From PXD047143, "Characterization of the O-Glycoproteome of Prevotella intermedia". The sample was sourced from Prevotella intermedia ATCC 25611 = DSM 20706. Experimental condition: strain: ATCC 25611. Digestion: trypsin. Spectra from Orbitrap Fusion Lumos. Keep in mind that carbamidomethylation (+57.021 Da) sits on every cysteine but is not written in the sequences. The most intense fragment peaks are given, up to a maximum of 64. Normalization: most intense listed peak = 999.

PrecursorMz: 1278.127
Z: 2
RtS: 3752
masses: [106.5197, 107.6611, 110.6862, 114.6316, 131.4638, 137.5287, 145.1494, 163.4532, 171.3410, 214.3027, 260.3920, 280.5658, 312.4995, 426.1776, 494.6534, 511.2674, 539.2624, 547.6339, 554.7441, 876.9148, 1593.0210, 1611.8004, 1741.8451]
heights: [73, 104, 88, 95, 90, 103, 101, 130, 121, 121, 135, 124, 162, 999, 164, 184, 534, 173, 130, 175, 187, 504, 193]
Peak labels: y14 1611.8004 | b3 426.1776 | b4 539.2624 | b14-H2O 1741.8451 | a4 511.2674
Suggested sequence: [-17.0265]-QWQIYIEPSINWAFLGQHEGR (possible)
Precursor neutral mass: 2554.239 Da